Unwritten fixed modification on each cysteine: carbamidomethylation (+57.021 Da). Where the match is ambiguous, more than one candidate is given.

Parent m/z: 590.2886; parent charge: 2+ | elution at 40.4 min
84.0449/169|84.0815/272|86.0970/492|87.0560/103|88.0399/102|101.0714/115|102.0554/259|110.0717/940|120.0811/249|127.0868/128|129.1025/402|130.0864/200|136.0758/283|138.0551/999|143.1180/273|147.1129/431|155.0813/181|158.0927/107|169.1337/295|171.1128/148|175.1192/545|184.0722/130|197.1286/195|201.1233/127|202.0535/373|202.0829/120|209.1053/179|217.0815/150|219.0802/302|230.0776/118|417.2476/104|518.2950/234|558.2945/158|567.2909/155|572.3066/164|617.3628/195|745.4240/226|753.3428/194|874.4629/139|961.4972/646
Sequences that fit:
#1 AM[+15.9949]SEQVTLER [near certain, 99%]
Theoretical neutral mass: 1178.5601 Da | Cleavages seen: 7 of 9 | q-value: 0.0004 | Residues the ladder does not order: A1-M2, L8-E9
Ion assignments: 961.4972 y8; 175.1192 y1; 86.0970 immonium L/I; 219.0802 b2; 102.0554 immonium E; 518.2950 y4; 745.4240 y6; 617.3628 y5; 155.0813 b2-CH4SO; 84.0449 immonium E-H2O; 874.4629 y7; 101.0714 immonium Q; 158.0927 y1-NH3; 417.2476 y3

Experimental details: Species listed for the study: Caenorhabditis elegans and Homo sapiens. The proteins had been digested by trypsin. Instrument and fragmentation method: Q Exactive HF, HCD.